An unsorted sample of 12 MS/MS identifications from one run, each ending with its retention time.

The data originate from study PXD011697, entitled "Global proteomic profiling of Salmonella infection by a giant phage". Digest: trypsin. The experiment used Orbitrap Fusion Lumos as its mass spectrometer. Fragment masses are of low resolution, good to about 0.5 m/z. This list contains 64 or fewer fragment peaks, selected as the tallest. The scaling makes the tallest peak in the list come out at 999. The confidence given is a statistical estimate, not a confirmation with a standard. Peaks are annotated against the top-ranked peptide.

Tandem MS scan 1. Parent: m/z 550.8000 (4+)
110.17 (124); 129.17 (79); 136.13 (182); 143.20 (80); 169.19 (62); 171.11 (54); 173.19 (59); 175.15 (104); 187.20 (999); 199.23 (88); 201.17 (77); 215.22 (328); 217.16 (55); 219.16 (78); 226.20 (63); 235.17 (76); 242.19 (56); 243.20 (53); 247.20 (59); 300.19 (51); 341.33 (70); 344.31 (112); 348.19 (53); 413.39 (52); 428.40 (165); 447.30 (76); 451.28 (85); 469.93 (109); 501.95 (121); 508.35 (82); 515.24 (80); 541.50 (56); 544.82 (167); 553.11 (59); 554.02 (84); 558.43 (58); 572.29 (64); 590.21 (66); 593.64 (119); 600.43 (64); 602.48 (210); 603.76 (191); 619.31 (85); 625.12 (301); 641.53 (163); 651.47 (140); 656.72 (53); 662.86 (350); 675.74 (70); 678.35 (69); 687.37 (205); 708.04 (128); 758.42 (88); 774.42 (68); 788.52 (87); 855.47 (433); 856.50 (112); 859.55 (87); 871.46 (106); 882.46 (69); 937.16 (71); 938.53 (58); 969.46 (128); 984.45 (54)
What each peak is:
| m/z | ion |
|---|---|
| 175.15 | y1 |
| 451.28 | y3 |
| 226.20 | y3++ |
| 687.37 | y5 |
| 344.31 | y5++ |
| 758.42 | y6 |
| 855.47 | y7 |
| 428.40 | y7++ |
| 501.95 | y8++ |
| 558.43 | y9++ |
| 593.64 | y10++ |
| 651.47 | y11++ |
| 708.04 | y12++ |
| 515.24 | y13+++ |
| 937.16 | y16++ |
| 625.12 | y16+++ |
| 662.86 | y17+++ |
| 215.22 | b2 |
| 882.46 | b8-NH3 |
| 187.20 | a2 |
| 300.19 | a3 |
| 110.17 | imm(H) |
| 136.13 | imm(Y) |
| 856.50 | y7 iso1 |
Candidate peptides:
- TLISENKLDAIM[Oxidation]PAHVIYR (high, 99%)
Recorded at 65.4 min

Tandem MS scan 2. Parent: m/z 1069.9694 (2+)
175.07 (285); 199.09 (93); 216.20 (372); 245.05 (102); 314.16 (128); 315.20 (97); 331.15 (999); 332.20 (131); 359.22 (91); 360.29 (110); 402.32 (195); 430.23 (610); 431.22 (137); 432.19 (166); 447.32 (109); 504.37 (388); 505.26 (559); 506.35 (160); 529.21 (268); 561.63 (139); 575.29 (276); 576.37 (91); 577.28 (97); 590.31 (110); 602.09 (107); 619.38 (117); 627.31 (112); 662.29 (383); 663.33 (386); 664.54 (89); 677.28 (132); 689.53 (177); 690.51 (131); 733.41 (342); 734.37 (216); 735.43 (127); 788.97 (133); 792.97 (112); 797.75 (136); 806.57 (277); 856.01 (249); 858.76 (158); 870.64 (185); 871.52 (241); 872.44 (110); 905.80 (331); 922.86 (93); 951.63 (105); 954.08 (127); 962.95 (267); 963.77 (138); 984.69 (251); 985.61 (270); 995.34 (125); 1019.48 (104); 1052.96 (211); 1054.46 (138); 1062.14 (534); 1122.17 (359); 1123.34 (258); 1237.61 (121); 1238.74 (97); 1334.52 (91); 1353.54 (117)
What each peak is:
| m/z | ion |
|---|---|
| 175.07 | y1 |
| 504.37 | y4 |
| 575.29 | y5 |
| 662.29 | y6 |
| 733.41 | y7 |
| 870.64 | y8 |
| 984.69 | y9 |
| 561.63 | y10++ |
| 216.20 | b2 |
| 331.15 | b3 |
| 430.23 | b4 |
| 529.21 | b5 |
| 689.53 | b6 |
| 1334.52 | y12-NH3 |
| 199.09 | b2-NH3 |
| 314.16 | b3-NH3 |
| 402.32 | a4 |
| 431.22 | b4 iso1 |
| 576.37 | y5 iso1 |
Candidate peptides:
- SQDVVC[Carbamidomethyl]VDDHNHASAPMTR (high, 99%)
Recorded at 45.8 min

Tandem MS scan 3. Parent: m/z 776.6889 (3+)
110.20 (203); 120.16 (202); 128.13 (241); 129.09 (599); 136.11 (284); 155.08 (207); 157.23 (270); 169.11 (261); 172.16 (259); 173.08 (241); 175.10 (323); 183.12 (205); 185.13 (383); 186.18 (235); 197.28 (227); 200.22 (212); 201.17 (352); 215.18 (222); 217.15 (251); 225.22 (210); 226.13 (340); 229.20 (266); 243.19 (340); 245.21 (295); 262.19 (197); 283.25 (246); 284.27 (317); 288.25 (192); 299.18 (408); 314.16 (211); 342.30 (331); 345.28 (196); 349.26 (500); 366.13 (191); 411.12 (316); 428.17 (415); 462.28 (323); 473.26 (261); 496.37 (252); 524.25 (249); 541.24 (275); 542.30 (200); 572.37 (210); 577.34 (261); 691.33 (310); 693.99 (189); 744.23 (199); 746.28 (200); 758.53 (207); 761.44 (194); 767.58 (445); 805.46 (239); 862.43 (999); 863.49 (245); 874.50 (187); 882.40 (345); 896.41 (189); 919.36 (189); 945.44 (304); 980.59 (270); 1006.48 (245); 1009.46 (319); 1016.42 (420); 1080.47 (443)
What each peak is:
| m/z | ion |
|---|---|
| 175.10 | y1 |
| 262.19 | y2 |
| 349.26 | y3 |
| 462.28 | y4 |
| 577.34 | y5 |
| 691.33 | y6 |
| 805.46 | y7 |
| 862.43 | y8 |
| 1009.46 | y9 |
| 1080.47 | y10 |
| 172.16 | b2 |
| 243.19 | b3 |
| 428.17 | b5 |
| 541.24 | b6 |
| 919.36 | b10 |
| 1006.48 | b11 |
| 155.08 | b2-NH3 |
| 226.13 | b3-NH3 |
| 411.12 | b5-NH3 |
| 524.25 | b6-NH3 |
| 136.11 | imm(Y) |
| 863.49 | y8 iso1 |
Candidate peptides:
- NGANAIYSGASEIAM[Oxidation]GNNDLSSR (high, 99%)
Recorded at 65.0 min

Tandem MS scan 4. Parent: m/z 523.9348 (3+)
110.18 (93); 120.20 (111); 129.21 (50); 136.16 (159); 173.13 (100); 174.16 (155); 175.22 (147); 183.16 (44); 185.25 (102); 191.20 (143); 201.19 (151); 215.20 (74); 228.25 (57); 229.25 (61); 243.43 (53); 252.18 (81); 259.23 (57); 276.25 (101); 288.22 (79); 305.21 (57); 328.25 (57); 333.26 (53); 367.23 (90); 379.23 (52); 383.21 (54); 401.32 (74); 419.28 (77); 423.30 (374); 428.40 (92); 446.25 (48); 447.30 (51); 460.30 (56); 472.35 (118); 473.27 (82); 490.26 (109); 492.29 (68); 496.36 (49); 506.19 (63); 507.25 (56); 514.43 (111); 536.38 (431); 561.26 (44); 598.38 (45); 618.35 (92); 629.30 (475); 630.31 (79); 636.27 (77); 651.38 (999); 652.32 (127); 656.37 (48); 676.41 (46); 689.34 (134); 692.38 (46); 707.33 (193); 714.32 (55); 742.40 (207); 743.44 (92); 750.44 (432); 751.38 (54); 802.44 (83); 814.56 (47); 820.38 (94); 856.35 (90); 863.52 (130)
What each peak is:
| m/z | ion |
|---|---|
| 276.25 | y2 |
| 423.30 | y3 |
| 536.38 | y4 |
| 651.38 | y5 |
| 750.44 | y6 |
| 863.52 | y7 |
| 201.19 | b2 |
| 636.27 | b6 |
| 707.33 | b7 |
| 820.38 | b8 |
| 460.30 | b9++ |
| 183.16 | b2-H2O |
| 618.35 | b6-H2O |
| 802.44 | b8-H2O |
| 173.13 | a2 |
| 689.34 | b7-H2O or b13-H2O++ |
| 120.20 | imm(F) |
| 136.16 | imm(Y) |
| 652.32 | y5 iso1 |
| 751.38 | y6 iso1 |
Candidate peptides:
- AEQGSYALVDLFTR (high, 99%)
Recorded at 87.4 min

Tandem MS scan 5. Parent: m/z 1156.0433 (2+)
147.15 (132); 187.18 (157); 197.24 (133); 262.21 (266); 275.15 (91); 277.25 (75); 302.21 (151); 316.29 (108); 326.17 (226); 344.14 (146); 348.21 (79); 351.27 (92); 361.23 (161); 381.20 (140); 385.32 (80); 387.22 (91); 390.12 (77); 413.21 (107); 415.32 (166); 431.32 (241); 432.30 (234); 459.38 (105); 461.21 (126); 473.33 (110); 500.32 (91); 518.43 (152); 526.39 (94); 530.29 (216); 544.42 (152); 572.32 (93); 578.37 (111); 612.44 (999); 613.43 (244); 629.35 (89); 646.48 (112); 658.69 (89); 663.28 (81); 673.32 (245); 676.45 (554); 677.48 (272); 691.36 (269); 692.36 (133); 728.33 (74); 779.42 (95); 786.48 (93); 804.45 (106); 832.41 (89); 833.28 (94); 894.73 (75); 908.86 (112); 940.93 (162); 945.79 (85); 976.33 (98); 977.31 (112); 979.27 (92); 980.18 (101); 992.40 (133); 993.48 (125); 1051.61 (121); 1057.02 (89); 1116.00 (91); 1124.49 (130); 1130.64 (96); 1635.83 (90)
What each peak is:
| m/z | ion |
|---|---|
| 147.15 | y1 |
| 262.21 | y2 |
| 361.23 | y3 |
| 432.30 | y4 |
| 676.45 | y6 |
| 344.14 | b3 |
| 415.32 | b4 |
| 544.42 | b5 |
| 691.36 | b6 |
| 804.45 | b7 |
| 1635.83 | b13 |
| 197.24 | b2-H2O |
| 326.17 | b3-H2O |
| 526.39 | b5-H2O |
| 673.32 | b6-H2O |
| 786.48 | b7-H2O |
| 187.18 | a2 |
| 316.29 | a3 |
| 387.22 | a4 |
| 677.48 | y6 iso1 |
| 692.36 | b6 iso1 |
Candidate peptides:
- ITEAEFLWQHHQDPM[Oxidation]AVDK (high, 99%)
Recorded at 56.6 min

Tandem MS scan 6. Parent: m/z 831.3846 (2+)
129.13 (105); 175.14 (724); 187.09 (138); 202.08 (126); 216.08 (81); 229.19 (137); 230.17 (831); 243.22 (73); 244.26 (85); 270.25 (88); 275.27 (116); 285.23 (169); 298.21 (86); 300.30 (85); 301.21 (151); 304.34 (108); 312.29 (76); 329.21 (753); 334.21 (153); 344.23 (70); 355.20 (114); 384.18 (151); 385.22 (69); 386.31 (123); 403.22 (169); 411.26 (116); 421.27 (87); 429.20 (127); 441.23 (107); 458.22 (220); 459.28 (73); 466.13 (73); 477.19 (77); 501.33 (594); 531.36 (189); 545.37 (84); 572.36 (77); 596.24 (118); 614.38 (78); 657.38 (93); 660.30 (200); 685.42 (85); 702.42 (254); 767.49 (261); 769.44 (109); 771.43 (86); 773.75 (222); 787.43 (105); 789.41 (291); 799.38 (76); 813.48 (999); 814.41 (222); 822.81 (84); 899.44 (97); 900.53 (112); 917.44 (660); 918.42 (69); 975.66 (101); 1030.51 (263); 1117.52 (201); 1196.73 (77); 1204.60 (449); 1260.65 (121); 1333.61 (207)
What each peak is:
| m/z | ion |
|---|---|
| 175.14 | y1 |
| 531.36 | y4 |
| 660.30 | y5 |
| 789.41 | y6 |
| 917.44 | y7 |
| 1030.51 | y8 |
| 1117.52 | y9 |
| 1204.60 | y10 |
| 1333.61 | y11 |
| 230.17 | b2 |
| 329.21 | b3 |
| 458.22 | b4 |
| 545.37 | b5 |
| 771.43 | y6-H2O |
| 899.44 | y7-H2O |
| 312.29 | b3-NH3 |
| 441.23 | b4-NH3 |
| 614.38 | b6-H2O |
| 202.08 | a2 |
| 301.21 | a3 |
| 918.42 | y7 iso1 |
Candidate peptides:
- NDVESSIQEENLER (high, 99%)
Recorded at 53.7 min

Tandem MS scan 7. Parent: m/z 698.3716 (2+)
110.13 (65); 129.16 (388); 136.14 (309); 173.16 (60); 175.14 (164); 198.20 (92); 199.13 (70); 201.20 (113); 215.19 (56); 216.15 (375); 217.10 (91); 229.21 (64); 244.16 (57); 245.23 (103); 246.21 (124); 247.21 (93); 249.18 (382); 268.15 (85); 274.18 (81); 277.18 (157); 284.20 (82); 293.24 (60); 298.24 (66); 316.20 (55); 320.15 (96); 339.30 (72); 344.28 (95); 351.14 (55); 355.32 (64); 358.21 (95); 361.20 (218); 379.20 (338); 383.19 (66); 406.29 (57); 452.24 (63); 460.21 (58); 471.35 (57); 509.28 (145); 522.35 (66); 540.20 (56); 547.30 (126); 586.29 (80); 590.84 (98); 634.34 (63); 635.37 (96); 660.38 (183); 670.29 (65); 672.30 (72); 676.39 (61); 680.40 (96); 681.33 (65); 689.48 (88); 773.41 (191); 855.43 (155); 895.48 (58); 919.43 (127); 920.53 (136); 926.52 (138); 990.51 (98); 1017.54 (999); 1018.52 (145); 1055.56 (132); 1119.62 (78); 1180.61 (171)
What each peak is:
| m/z | ion |
|---|---|
| 175.14 | y1 |
| 460.21 | y4 |
| 547.30 | y5 |
| 660.38 | y6 |
| 773.41 | y7 |
| 920.53 | y8 |
| 1017.54 | y9 |
| 509.28 | y9++ |
| 1180.61 | y10 |
| 590.84 | y10++ |
| 216.15 | b2 |
| 379.20 | b3 |
| 198.20 | b2-H2O |
| 361.20 | b3-H2O |
| 919.43 | b8-NH3 |
| 351.14 | a3 |
| 689.48 | precursor-H2O++ |
| 136.14 | imm(Y) |
| 1018.52 | y9 iso1 |
Candidate peptides:
- SKYPFLLSNGNR (high, 99%)
Recorded at 55.8 min

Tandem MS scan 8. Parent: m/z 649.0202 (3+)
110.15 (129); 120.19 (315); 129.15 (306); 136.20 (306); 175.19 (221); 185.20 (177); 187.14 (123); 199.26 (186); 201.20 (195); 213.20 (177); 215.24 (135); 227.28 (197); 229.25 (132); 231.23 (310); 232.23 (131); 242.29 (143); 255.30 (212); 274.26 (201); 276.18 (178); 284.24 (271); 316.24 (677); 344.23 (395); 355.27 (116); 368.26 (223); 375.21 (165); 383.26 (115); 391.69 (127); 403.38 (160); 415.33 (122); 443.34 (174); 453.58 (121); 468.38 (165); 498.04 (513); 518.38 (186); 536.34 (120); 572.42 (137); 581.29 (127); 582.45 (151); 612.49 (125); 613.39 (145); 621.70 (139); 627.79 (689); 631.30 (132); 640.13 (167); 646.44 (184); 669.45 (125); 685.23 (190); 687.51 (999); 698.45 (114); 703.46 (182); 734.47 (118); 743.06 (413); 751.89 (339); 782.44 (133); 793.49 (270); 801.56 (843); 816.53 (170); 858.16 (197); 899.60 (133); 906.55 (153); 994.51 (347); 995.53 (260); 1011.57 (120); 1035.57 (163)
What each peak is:
| m/z | ion |
|---|---|
| 175.19 | y1 |
| 274.26 | y2 |
| 403.38 | y3 |
| 646.44 | y5 |
| 793.49 | y6 |
| 906.55 | y7 |
| 1035.57 | y8 |
| 582.45 | y9++ |
| 687.51 | y11++ |
| 751.89 | y12++ |
| 801.56 | y13++ |
| 858.16 | y14++ |
| 231.23 | b2 |
| 344.23 | b3 |
| 443.34 | b4 |
| 669.45 | b6 |
| 782.44 | b7 |
| 316.24 | a3 |
| 415.33 | a4 |
| 518.38 | y4 or y8++ |
| 572.42 | b5 or y14+++ |
| 120.19 | imm(F) |
Candidate peptides:
- [Acetyl]-MGLVEPLKELFKDEVR (high, 99%)
Recorded at 90.1 min

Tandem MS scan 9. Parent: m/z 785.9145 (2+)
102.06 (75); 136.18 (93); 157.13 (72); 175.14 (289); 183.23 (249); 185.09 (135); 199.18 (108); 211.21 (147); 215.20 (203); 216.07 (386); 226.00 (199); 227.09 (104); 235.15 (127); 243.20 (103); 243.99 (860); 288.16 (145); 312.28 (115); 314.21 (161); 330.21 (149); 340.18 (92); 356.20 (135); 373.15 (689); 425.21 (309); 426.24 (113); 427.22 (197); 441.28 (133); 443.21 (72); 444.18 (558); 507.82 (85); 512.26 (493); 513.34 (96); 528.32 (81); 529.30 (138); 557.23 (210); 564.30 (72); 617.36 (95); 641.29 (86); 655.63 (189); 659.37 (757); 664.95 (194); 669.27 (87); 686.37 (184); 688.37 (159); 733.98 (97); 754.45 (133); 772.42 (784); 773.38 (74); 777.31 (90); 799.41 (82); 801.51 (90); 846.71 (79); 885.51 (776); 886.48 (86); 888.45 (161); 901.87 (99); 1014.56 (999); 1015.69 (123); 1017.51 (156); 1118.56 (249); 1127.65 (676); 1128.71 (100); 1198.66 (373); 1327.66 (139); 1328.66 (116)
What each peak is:
| m/z | ion |
|---|---|
| 175.14 | y1 |
| 288.16 | y2 |
| 425.21 | y3 |
| 512.26 | y4 |
| 659.37 | y5 |
| 772.42 | y6 |
| 885.51 | y7 |
| 443.21 | y7++ |
| 1014.56 | y8 |
| 507.82 | y8++ |
| 1127.65 | y9 |
| 564.30 | y9++ |
| 1198.66 | y10 |
| 1327.66 | y11 |
| 243.99 | b2 |
| 373.15 | b3 |
| 444.18 | b4 |
| 557.23 | b5 |
| 686.37 | b6 |
| 799.41 | b7 |
| 157.13 | y1-H2O |
| 641.29 | y5-H2O |
| 754.45 | y6-H2O |
| 226.00 | b2-H2O |
| 356.20 | b3-NH3 |
| 427.22 | b4-NH3 |
| 669.27 | b6-NH3 |
| 216.07 | a2 |
| 529.30 | a5 |
| 1118.56 | a10 |
| 513.34 | y4 iso1 |
| 773.38 | y6 iso1 |
| 886.48 | y7 iso1 |
| 1015.69 | y8 iso1 |
| 1128.71 | y9 iso1 |
| 1328.66 | y11 iso1 |
Candidate peptides:
- NEEALELLFSHLR (high, 99%)
Recorded at 90.4 min

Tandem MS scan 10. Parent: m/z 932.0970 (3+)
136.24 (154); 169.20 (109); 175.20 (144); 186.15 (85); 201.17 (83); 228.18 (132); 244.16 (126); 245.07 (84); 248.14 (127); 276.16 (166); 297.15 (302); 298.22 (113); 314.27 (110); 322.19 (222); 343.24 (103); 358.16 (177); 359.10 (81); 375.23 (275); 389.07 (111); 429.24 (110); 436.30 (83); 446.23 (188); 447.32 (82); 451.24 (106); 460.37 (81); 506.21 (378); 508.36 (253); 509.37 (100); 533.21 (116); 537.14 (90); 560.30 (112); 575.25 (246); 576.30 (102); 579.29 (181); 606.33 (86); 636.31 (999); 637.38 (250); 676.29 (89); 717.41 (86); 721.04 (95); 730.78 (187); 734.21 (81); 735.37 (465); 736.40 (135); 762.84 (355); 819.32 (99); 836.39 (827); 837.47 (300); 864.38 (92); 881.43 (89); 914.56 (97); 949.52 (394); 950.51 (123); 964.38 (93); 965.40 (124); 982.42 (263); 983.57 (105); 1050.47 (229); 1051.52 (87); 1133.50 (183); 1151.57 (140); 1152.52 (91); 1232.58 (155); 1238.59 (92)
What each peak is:
| m/z | ion |
|---|---|
| 175.20 | y1 |
| 322.19 | y2 |
| 451.24 | y3 |
| 508.36 | y4 |
| 579.29 | y5 |
| 636.31 | y6 |
| 735.37 | y7 |
| 836.39 | y8 |
| 949.52 | y9 |
| 1050.47 | y10 |
| 1151.57 | y11 |
| 1238.59 | y12 |
| 276.16 | b2 |
| 375.23 | b3 |
| 446.23 | b4 |
| 606.33 | b5 |
| 734.21 | b6 |
| 881.43 | b7 |
| 982.42 | b8 |
| 717.41 | y7-H2O |
| 358.16 | b3-NH3 |
| 429.24 | b4-NH3 |
| 964.38 | b8-H2O |
| 965.40 | b8-NH3 |
| 914.56 | b16-H2O++ |
| 248.14 | a2 |
| 1133.50 | b10-NH3 or y11-H2O |
| 509.37 | y4 iso1 |
| 637.38 | y6 iso1 |
| 736.40 | y7 iso1 |
| 837.47 | y8 iso1 |
| 950.51 | y9 iso1 |
| 983.57 | b8 iso1 |
| 1152.52 | y11 iso1 |
Candidate peptides:
- QFVAC[Carbamidomethyl]QM[Oxidation]TPAQYDSTTLTVGAGEFR (high, 99%)
Recorded at 75.1 min

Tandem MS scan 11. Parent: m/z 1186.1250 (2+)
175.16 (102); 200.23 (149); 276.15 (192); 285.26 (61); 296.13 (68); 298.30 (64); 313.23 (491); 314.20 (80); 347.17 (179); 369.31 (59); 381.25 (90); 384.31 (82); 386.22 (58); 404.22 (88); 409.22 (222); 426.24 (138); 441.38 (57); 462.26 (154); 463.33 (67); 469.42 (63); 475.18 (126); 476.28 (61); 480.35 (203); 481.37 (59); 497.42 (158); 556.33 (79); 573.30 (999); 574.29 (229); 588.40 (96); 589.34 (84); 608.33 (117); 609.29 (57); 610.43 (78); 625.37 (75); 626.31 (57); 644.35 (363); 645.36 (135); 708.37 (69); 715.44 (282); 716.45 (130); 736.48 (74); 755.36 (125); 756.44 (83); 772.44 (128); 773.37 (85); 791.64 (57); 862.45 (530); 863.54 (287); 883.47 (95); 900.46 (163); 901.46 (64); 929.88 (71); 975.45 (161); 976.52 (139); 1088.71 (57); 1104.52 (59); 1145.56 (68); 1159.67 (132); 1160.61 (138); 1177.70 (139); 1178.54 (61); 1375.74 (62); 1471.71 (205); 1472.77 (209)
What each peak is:
| m/z | ion |
|---|---|
| 175.16 | y1 |
| 276.15 | y2 |
| 347.17 | y3 |
| 476.28 | y4 |
| 573.30 | y5 |
| 644.35 | y6 |
| 715.44 | y7 |
| 862.45 | y8 |
| 975.45 | y9 |
| 1088.71 | y10 |
| 1159.67 | y11 |
| 1471.71 | y15 |
| 736.48 | y15++ |
| 200.23 | b2 |
| 313.23 | b3 |
| 426.24 | b4 |
| 497.42 | b5 |
| 625.37 | b6 |
| 772.44 | b7 |
| 900.46 | b8 |
| 556.33 | y5-NH3 |
| 296.13 | b3-NH3 |
| 409.22 | b4-NH3 |
| 480.35 | b5-NH3 |
| 608.33 | b6-NH3 |
| 755.36 | b7-NH3 |
| 883.47 | b8-NH3 |
| 285.26 | a3 |
| 469.42 | a5 |
| 481.37 | b5-NH3 iso1 |
| 574.29 | y5 iso1 |
| 609.29 | b6-NH3 iso1 |
| 645.36 | y6 iso1 |
| 716.45 | y7 iso1 |
| 863.54 | y8 iso1 |
| 901.46 | b8 iso1 |
| 1472.77 | y15 iso1 |
Candidate peptides:
- QALLAQM[Oxidation]QPGSAALIFAAPEATR (high, 99%)
Recorded at 76.6 min

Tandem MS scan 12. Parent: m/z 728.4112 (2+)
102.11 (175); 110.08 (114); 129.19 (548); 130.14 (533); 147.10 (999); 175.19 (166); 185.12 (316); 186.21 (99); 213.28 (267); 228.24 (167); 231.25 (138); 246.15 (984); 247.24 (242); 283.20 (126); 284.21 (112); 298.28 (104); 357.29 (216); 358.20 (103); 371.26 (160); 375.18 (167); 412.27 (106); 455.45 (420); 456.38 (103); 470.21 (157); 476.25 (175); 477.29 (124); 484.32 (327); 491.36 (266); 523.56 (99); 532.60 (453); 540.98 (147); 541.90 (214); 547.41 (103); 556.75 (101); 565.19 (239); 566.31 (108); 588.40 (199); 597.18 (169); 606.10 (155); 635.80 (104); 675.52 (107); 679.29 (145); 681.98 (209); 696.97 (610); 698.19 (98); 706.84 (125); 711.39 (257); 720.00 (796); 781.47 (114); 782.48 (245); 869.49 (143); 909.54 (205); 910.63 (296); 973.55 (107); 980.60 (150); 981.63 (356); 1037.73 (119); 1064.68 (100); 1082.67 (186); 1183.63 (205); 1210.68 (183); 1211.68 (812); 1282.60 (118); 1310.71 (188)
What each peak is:
| m/z | ion |
|---|---|
| 147.10 | y1 |
| 246.15 | y2 |
| 375.18 | y3 |
| 476.25 | y4 |
| 547.41 | y5 |
| 675.52 | y6 |
| 213.28 | b2 |
| 484.32 | b4 |
| 781.47 | b7 |
| 909.54 | b8 |
| 455.45 | b8++ |
| 980.60 | b9 |
| 1210.68 | b11 |
| 129.19 | y1-H2O |
| 228.24 | y2-H2O |
| 1064.68 | b10-NH3 |
| 185.12 | a2 |
Candidate peptides:
- LVDRPTVQATEVK (high, 99%)
Recorded at 41.3 min